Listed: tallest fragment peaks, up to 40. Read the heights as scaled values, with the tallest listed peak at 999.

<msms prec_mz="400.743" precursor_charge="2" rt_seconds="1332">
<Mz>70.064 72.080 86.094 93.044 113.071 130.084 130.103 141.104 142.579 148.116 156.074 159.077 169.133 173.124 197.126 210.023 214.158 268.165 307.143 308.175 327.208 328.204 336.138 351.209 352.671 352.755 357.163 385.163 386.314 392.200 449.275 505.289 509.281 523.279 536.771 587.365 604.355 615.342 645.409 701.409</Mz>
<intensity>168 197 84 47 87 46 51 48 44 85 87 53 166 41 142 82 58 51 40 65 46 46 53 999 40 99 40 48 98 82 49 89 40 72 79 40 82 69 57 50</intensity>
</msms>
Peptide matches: {"VPVLVHH": "95%"}
PTMs: none | Molecular formula: C38H61N11O8 | Calculated mass: 799.4705 Da | Explained intensity: 58% | Neutral mass: 799.471 Da | Specificity: one end was not made by the enzyme
Peak labels: imm(P) = 70.064 | imm(V) = 72.080 | imm(L/I) = 86.094 | y1 = 156.074 | a2 = 169.133 | b2 = 197.126 | y6++ = 351.209 | y3 = 392.200 | y4 = 505.289 | y5 = 604.355 | b6 = 645.409 | y6 = 701.409

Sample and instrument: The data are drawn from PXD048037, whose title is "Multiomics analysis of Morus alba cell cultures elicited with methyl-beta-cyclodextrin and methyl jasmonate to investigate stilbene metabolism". The sample was prepared from Morus alba. Sample details: material: suspension culture cells; extract: total protein, phenol extraction, tryptic digest. The digesting enzyme was trypsin. Fragmentation: CID; instrument: 6550 iFunnel Q-TOF LC/MS.